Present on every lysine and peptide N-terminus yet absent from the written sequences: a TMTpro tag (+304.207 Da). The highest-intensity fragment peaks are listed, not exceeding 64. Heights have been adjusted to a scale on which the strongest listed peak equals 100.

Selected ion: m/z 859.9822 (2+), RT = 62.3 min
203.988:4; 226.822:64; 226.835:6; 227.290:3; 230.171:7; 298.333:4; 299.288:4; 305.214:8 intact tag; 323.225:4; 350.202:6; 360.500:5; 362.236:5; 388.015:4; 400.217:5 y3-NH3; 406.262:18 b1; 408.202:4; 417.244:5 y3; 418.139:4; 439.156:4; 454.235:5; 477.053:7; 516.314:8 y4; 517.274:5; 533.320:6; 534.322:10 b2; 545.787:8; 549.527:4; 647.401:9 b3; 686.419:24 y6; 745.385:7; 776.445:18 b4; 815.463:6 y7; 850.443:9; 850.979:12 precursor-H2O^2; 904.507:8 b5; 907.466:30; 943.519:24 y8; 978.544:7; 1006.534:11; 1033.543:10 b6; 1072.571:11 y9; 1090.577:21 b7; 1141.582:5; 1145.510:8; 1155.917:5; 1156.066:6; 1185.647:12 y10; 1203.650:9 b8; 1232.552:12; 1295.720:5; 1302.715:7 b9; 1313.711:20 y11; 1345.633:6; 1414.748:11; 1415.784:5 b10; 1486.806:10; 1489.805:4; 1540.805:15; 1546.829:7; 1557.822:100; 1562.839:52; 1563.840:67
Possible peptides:
1. TQLEQEGIVLER [99%]
Modified residues: only the fixed ones | Bond coverage: 10 of 11 | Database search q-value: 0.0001 | From protein: Purine nucleoside phosphorylase (Bd3792, Q6MGX7) | Precursor neutral mass: 1717.950 Da

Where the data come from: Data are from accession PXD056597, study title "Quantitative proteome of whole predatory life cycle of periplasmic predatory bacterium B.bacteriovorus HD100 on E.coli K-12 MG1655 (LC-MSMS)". The sample derives from Bdellovibrio bacteriovorus HD100. Sample conditions: strain: HD100 and K-12 MG1655; material: cell pellet; genotype: wild type; medium: Ca/HEPES buffer. enzyme=trypsin. What were the spectra measured on? Orbitrap Fusion Lumos.